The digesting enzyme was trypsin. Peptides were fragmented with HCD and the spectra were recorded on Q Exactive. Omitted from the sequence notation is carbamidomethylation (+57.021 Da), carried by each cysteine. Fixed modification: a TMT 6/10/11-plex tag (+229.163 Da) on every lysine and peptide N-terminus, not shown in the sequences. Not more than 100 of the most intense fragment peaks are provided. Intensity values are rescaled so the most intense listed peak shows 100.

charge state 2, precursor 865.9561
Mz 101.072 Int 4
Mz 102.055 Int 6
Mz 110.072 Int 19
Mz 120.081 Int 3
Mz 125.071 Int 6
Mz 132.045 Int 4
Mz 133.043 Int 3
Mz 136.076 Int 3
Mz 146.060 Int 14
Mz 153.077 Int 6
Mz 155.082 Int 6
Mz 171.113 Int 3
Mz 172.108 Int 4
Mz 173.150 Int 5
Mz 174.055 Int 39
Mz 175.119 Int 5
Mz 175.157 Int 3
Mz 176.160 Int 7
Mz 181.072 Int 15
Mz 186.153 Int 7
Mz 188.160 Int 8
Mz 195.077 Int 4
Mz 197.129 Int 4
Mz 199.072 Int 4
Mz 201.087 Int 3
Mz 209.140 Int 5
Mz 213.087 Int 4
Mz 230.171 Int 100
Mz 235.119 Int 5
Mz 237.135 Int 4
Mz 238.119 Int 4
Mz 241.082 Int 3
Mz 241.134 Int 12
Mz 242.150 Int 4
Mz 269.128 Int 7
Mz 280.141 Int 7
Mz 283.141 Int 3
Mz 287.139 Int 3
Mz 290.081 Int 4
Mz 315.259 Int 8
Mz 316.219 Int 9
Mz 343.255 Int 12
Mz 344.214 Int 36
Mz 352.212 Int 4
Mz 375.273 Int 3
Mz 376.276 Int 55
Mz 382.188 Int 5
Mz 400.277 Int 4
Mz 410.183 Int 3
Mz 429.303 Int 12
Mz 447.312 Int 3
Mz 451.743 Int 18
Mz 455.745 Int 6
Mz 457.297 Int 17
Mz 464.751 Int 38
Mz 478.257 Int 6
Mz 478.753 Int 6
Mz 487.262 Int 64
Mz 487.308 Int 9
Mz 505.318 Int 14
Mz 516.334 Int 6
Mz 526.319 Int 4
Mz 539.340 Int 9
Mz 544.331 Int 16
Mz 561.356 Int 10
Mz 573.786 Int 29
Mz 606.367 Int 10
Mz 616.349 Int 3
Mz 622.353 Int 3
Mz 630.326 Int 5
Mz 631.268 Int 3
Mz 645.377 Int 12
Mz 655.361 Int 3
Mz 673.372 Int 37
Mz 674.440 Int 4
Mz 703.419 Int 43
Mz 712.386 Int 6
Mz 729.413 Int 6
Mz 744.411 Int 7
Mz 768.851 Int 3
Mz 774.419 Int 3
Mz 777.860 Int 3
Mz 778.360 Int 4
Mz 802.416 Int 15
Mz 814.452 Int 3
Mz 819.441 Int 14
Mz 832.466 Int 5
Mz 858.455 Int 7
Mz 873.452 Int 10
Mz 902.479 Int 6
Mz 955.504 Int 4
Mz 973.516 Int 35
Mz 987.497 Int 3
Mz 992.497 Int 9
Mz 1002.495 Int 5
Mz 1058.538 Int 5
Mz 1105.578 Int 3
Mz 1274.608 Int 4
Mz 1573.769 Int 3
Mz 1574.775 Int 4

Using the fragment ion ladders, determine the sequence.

The uncharged mass of the precursor at m/z 865.9561 (2+) is 1729.898 Da.

y-ion ladder, read starting at the C-terminus, from H2O plus a proton (19.018):
y1 376.276: +357.258 = K(+229.16)
y2 539.340: +163.064 = Y
y3 729.413: +190.073 = W(+3.99)
y4 858.455: +129.042 = E
y5 987.497: +129.042 = E
y6 1058.538: +71.041 = A
y8 1274.608: +216.070 = maybe D + T, or E + S; order not shown
Between the last y ion and the whole peptide (MH+): 456.30 = maybe A + R, or L/I + N, or Q + V, after taking off the terminal +229.16; order not shown

From a start of one proton (1.007), the b ions read from the N-terminal end:
b1 344.214: +343.207 = N with the terminal +229.16
b2 457.297: +113.083 = L/I
b3 544.331: +87.034 = S
b4 673.372: +129.041 = E
b5 744.411: +71.039 = A
b6 873.452: +129.041 = E
b7 1002.495: +129.043 = E
MH+ minus water minus the last b ion: 710.40 = residues left unassigned

The matched sequence, NISEAEEW(+3.99)YK, has a theoretical mass of 1729.893 Da. The steps do not tell L from I, so the letters chosen there are not shown by the ladders.

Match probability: 90%
Annotated peaks: 230.171 tag ion | 376.276 y1+ | 673.372 b4+ | 344.214 b1+ | 457.297 b2+ | 544.331 b3+ | 429.303 a2+ | 645.377 a4+ | 873.452 b6+ | 539.340 y2+ | 316.219 a1+ | 858.455 y4+ | 744.411 b5+ | 712.386 y3-NH3+ | 729.413 y3+ | 102.055 imm. E | 516.334 a3+ | 1058.538 y6+ | 1002.495 b7+ | 526.319 b3-H2O+ | 1274.608 y8+ | 987.497 y5+ | 655.361 b4-H2O+ | 136.076 imm. Y